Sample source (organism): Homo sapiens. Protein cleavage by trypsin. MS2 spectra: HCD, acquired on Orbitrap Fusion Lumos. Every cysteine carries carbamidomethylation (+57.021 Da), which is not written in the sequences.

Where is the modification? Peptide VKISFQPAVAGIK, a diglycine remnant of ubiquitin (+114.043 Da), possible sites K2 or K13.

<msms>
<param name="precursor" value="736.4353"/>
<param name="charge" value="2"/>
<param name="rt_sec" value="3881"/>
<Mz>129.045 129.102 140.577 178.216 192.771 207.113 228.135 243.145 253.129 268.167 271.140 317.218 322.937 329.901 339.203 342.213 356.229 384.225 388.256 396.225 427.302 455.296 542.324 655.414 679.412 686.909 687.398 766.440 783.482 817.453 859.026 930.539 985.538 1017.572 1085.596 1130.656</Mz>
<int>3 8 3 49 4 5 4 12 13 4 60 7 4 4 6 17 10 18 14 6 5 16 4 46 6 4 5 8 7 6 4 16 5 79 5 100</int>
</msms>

Checked against y7 at 655.414, y10 at 1017.572 and y11 at 1130.656: K2 fits, no fit for K13. It is on K2, making the peptide VK(gg)ISFQPAVAGIK.

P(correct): 99%
Fragment ions: 129.10 y1-H2O, 228.14 VAG internal, 268.17 PAV internal, 317.22 y3, 339.20 PAVA internal, 342.21 b2, 356.23 K(gg)I internal, 388.26 y4, 396.23 QPAV internal, 427.30 a3, 455.30 b3, 542.32 b4, 655.41 y7, 686.91 y12 2+, 766.44 y8-NH3, 783.48 y8, 817.45 b6, 930.54 y9, 985.54 b8, 1017.57 y10, 1130.66 y11